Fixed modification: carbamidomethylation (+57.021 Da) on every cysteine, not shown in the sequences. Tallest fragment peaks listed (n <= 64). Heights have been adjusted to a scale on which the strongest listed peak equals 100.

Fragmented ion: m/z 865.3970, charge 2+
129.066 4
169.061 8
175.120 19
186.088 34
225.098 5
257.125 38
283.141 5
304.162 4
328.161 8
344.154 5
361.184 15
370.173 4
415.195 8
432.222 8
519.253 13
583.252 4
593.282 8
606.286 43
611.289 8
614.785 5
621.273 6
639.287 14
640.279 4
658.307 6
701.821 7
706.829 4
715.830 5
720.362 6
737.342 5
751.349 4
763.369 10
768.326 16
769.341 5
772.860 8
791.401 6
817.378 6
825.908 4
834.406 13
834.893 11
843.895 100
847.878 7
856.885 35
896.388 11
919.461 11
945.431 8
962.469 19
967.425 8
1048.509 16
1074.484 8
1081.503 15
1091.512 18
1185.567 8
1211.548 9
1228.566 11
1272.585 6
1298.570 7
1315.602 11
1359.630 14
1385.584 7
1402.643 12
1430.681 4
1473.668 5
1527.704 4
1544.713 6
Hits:
#1 GQAASSHEQAR(+0.98)SSAGER (confidence 0.90)
PTMs: citrullination on R11; Bonds covered: 15 of 16; Protein: Filaggrin (FLG, P20930); Organism: Homo sapiens; Observed mass: 1728.779 Da; Stretches of unproven order: G1-Q2
Explained peaks:
129.066 4 internal-AG
169.061 8 b2-NH3
175.120 19 y1
186.088 34 b2
225.098 5 internal-SH
257.125 38 b3
283.141 5 n/a
304.162 4 y2
328.161 8 b4
344.154 5 y3-NH3
361.184 15 y3
370.173 4 n/a
415.195 8 b5
432.222 8 y4
519.253 13 y5
583.252 4 n/a
593.282 8 n/a
606.286 43 y6
611.289 8 a7
614.785 5 y11²⁺
621.273 6 b7-H2O
639.287 14 b7
640.279 4 n/a
658.307 6 y12²⁺
701.821 7 y13²⁺
706.829 4 n/a
715.830 5 n/a
720.362 6 n/a
737.342 5 y14²⁺
751.349 4 n/a
763.369 10 y7
768.326 16 b8
769.341 5 b16-H2O²⁺
772.860 8 y15²⁺
791.401 6 n/a
817.378 6 y8-NH3
825.908 4 n/a
834.406 13 y8
834.893 11 n/a
843.895 100 n/a
847.878 7 n/a
856.885 35 p-NH3²⁺
896.388 11 b9
919.461 11 n/a
945.431 8 y9-NH3
962.469 19 y9
967.425 8 b10
1048.509 16 n/a
1074.484 8 y10-NH3
1081.503 15 n/a
1091.512 18 y10
1185.567 8 n/a
1211.548 9 b12
1228.566 11 y11
1272.585 6 n/a
1298.570 7 b13
1315.602 11 y12
1359.630 14 n/a
1385.584 7 n/a
1402.643 12 y13
1430.681 4 n/a
1473.668 5 y14
1527.704 4 n/a
1544.713 6 y15

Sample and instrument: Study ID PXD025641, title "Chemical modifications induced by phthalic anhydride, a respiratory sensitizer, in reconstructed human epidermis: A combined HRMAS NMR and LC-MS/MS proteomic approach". Sample: Homo sapiens. Sample conditions: material: reconstructed human epidermis; treatment: phthalic anhydride (13C). The peptides come from proteins digested with trypsin. Which instrument? Q Exactive HF.